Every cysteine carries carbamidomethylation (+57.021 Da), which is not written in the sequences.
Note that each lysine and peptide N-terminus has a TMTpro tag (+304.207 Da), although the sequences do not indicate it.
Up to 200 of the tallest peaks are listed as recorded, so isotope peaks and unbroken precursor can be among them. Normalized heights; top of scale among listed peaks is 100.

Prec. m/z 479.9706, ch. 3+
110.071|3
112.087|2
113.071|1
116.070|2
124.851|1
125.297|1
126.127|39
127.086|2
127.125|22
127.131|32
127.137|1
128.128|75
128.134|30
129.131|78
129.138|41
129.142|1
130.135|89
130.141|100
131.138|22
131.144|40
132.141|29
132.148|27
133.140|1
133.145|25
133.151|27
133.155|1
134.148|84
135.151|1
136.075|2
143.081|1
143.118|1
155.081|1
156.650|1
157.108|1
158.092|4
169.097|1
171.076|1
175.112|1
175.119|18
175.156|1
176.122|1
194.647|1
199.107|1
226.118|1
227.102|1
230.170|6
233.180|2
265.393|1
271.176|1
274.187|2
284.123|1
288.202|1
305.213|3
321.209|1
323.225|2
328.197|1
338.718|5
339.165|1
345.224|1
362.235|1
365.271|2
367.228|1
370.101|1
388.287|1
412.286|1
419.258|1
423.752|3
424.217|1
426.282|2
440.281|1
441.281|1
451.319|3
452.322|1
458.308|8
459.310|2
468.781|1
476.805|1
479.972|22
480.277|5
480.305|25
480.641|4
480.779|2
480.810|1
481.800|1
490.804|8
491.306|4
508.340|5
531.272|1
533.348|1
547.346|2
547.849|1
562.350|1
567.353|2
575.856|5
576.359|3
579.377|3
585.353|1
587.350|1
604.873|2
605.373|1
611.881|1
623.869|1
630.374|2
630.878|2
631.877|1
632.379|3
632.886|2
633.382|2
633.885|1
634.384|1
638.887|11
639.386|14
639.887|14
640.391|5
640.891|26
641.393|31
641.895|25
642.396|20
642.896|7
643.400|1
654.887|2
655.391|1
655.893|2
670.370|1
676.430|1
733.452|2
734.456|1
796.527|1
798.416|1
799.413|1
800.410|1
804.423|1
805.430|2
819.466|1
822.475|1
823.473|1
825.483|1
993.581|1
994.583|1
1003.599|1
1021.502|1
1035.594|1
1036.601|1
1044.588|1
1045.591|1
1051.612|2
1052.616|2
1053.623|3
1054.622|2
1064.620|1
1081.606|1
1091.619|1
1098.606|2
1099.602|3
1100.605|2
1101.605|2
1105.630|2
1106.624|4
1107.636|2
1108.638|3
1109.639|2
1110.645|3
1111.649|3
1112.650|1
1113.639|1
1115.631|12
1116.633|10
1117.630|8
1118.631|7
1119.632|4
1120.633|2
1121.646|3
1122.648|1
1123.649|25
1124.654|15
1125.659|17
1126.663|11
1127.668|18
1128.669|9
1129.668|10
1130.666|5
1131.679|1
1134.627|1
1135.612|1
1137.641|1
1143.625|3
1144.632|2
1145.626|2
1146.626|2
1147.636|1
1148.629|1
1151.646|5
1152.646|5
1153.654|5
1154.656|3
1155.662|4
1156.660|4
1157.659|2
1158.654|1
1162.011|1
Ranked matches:
#1 GGKELGLR: near certain
Theoretical neutral mass: 1436.8960 Da
Precursor error: -4.2 ppm
Matched intensity: 63%
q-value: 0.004
Neutral mass: 1436.890 Da
Ions assigned: 130.14 [reporter ion], 130.14 [reporter ion], 134.15 [reporter ion], 129.13 [reporter ion], 128.13 [reporter ion], 129.14 [reporter ion], 131.14 [reporter ion], 126.13 [reporter ion], 127.13 [reporter ion], 128.13 [reporter ion], 132.14 [reporter ion], 132.15 [reporter ion], 133.15 [reporter ion], 480.31 [parent^3 13C], 133.15 [reporter ion], 131.14 [reporter ion], 127.13 [reporter ion], 479.97 [parent^3], 175.12 [y1], 490.80 [b4^2], 458.31 [y4], 575.86 [b6^2], 480.64 [parent^3 13C2], 491.31 [b4^2 13C], 158.09 [y1-NH3], 576.36 [b6^2 13C], 305.21 [tag ion], 426.28 [b3^2], 459.31 [y4 13C], 112.09 [imm(R-NH3)], 547.35 [b5^2], 176.12 [y1 13C], 345.22 [y3], 328.20 [y3-NH3], 362.24 [b1], 135.15 [reporter ion], 288.20 [y2], 157.11 [y1-H2O], 133.14 [reporter ion], 129.14 [reporter ion], 133.16 [reporter ion], 271.18 [y2-NH3], 127.14 [reporter ion], 547.85 [b5^2 13C], 481.80 [b4-H2O^2], 419.26 [b2], 587.35 [y5]

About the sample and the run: Source species: Homo sapiens. Digestion protease: trypsin. Instrument: Orbitrap Exploris 480; fragmentation: HCD.